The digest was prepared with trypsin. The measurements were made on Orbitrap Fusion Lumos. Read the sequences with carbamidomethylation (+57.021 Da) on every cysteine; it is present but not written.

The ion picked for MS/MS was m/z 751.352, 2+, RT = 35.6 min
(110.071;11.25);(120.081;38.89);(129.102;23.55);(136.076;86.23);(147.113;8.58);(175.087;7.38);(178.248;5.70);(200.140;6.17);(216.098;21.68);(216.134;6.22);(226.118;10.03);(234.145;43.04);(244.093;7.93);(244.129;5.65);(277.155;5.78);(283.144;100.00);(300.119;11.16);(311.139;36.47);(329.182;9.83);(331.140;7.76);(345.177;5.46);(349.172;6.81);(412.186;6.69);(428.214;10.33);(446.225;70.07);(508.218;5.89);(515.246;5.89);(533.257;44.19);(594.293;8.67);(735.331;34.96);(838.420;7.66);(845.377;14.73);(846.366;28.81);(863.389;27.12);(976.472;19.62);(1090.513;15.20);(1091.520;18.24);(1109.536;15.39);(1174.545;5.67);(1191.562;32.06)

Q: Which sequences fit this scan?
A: YFTNIQW[Oxidation]SPDSK
Posterior probability: 0.90

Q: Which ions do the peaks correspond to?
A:
120.08	imm(F)
129.10	y1-H2O
136.08	imm(Y)
147.11	y1
216.10	internal TN
216.13	y2-H2O
234.15	y2
283.14	a2
300.12	internal SPD
311.14	b2
329.18	internal TNI
331.14	internal QW[Oxidation]
349.17	y3
412.19	b3
428.21	y4-H2O
446.23	y4
508.22	b4-H2O
515.25	y5-H2O
533.26	y5
735.33	y6
845.38	y7-H2O
846.37	y7-NH3
863.39	y7
976.47	y8
1090.51	y9
1091.52	y9 iso1
1174.55	y10-NH3
1191.56	y10